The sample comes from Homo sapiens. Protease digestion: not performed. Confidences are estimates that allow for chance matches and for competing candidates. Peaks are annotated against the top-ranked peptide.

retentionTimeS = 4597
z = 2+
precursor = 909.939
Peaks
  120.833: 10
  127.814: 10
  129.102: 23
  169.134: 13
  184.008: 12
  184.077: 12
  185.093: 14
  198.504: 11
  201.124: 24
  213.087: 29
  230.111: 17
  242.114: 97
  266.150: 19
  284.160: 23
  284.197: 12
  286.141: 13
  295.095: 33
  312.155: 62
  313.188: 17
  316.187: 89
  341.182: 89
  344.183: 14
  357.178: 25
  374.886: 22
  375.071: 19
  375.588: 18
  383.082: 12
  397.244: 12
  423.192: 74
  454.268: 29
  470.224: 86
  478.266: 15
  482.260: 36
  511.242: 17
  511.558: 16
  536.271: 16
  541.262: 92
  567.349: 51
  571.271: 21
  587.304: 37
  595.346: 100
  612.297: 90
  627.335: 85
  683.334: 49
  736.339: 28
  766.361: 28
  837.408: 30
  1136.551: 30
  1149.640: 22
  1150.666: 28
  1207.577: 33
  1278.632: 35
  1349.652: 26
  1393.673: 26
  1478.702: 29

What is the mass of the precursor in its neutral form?
M = (m/z − 1.00728) × 2 = 1817.863 Da.

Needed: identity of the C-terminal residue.
E = glutamate.

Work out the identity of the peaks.
- y2 +M[+15.9949]E, 295.095
- y3 +K, 423.192
- y4 +I, 536.271
- y6 +TE, 766.361
- y7 +A, 837.408
- y10 +EVA, 1136.551
- y11 +A, 1207.577
- y12 +A, 1278.632
- y13 +A, 1349.652
- y14 +E, 1478.702
- b2 +[+42.0106]-AA, 185.093
- b3 +G, 242.114
- b4 +V, 341.182
- b5 +E, 470.224
- b6 +A, 541.262
- b7 +A, 612.297
- b8 +A, 683.334
- a4, 313.188
- internal GVE, 286.141
- internal TEI, 344.183
- internal AGVE, 357.178

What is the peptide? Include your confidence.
{"[+42.0106]-AAGVEAAAEVAATEIKM[+15.9949]E": "99%"}

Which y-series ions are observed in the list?
y2, y3, y4, y6, y7, y10, y11, y12, y13 and y14.

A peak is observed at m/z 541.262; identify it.
Peak at m/z 541.262, assigned b6: the first 6 residues (AAGVEA), charge 1+.

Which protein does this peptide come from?
Heterogeneous nuclear ribonucleoprotein M (HNRNPM, P52272), residues 2 to 19.